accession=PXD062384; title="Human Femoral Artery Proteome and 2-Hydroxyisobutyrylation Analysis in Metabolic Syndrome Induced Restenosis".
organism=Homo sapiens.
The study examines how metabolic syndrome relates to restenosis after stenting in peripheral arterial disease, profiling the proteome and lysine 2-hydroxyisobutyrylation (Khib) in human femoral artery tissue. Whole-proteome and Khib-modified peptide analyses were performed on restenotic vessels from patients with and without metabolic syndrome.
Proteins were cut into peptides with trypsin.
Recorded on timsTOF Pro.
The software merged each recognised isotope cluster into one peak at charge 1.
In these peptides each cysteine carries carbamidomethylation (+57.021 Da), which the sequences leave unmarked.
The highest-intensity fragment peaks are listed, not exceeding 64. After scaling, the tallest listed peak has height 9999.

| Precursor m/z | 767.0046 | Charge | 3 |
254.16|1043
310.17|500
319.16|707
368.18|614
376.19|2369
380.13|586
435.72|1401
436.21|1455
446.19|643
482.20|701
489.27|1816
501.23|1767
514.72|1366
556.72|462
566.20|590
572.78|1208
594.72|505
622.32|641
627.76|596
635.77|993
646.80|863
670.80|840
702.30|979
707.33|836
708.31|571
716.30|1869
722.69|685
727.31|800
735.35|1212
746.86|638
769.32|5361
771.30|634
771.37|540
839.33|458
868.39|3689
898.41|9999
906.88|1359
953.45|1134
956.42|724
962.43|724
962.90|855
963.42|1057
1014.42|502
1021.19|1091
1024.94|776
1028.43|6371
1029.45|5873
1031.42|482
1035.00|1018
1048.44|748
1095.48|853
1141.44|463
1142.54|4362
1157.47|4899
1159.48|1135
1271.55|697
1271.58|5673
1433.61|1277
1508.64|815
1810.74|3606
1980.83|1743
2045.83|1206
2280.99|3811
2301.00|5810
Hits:
1) (-17.03)-QPVYEEPSDEVEAMTYLCR	60%
Neutral mass: 2297.992 Da
Ion assignments:
ion	m/z
y(9)	1142.54
y(10)	1271.58
b(9)	1028.43
b(10)	1157.47
y(15)-H2O	1810.74